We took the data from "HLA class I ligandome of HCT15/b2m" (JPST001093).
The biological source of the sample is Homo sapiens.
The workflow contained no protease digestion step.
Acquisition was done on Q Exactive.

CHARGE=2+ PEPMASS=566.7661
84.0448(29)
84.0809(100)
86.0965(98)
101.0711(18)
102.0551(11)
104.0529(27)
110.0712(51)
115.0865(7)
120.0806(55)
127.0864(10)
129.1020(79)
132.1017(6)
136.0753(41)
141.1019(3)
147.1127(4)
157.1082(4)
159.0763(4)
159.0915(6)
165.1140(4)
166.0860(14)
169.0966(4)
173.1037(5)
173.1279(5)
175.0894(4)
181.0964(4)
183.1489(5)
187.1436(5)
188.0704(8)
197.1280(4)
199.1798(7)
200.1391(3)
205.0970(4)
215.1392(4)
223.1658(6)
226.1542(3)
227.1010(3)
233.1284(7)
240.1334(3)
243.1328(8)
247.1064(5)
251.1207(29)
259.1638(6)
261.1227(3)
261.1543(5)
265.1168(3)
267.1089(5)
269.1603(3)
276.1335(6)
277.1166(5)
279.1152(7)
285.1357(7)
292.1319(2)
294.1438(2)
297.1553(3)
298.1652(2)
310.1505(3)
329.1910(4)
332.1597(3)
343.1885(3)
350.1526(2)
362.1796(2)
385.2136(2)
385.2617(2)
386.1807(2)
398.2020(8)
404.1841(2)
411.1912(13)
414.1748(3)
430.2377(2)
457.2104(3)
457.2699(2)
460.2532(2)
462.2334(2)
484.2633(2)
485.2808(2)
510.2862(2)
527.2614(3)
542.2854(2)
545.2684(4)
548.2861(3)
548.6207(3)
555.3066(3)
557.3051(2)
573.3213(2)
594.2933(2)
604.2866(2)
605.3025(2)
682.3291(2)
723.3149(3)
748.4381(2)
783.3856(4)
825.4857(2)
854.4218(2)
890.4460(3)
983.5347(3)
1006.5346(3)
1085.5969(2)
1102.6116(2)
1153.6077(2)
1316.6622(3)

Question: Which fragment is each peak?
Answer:
132.10,y1+ +L
398.20,y3+ +HE
545.27,y4+ +F
682.33,y5+ +H
854.42,y7+ +AT
279.12,b2+ +MF
350.15,b3+ +A
243.13,y2-H2O+
527.26,y4-H2O+
251.12,a2+
310.15,internal ATH
386.18,internal THF
414.17,internal FHE
84.04,imm E-H2O
86.10,imm L/I
102.06,imm E
104.05,imm M
110.07,imm H
120.08,imm F

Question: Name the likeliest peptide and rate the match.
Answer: MFATHFHEL
Probability: 98%
Further peaks fit a co-eluting peptide: PYAKPIPAQF (2+, m/z 566.31): y1+ 166.09, b2+ 261.12, y2+ 294.14, b3+ 332.16, b4+ 460.25, y4+ 462.23, b5+ 557.31